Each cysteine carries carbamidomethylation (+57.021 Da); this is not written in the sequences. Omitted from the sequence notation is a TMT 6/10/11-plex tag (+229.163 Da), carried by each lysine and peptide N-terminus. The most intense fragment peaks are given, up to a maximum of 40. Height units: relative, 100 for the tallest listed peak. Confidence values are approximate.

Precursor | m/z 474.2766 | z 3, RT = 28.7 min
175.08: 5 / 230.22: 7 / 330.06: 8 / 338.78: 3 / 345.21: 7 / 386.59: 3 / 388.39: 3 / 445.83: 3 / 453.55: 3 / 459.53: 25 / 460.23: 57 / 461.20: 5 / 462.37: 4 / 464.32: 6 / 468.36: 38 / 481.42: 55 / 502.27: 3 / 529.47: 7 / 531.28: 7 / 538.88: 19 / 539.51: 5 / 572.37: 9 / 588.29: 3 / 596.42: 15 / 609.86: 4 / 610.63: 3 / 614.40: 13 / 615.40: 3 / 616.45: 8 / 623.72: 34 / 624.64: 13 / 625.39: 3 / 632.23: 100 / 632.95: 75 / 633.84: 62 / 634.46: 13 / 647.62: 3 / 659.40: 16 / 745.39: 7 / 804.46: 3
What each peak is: y1 +R 175.08, y4++ +SGK 338.78, y6++ +TL 445.83, y7++ +A 481.42, y8++ +D 538.88, b1 +D 345.21, b2 +D 460.23, b3 +A 531.28, b4 +T 632.23, b5 +L 745.39, b8++ +SGK 623.72, y3-NH3 572.37, y4-NH3 659.40, y4-H2O++ or y4-NH3++ 330.06, precursor-H2O+++ 468.36, b2 iso1 461.20
Ranked matches:
- DDATLSGKR	99%
Formula: C54[13C]8H107N15[15N]2O20
Calculated mass: 1419.8087 Da
Matched intensity: 57%
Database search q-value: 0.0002
Protein match: 28 kDa heat- and acid-stable phosphoprotein (PDAP1, Q13442)
Position in protein: 165-173
Organism: Homo sapiens
Residues whose order the peaks leave open: S6-K8

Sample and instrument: The origin of the sample is Homo sapiens. The sample: fraction: 17. The protein sample was treated with trypsin for digestion. Spectra were recorded on Orbitrap Fusion Lumos using CID fragmentation. Expect fragment mass errors of up to 0.5 m/z.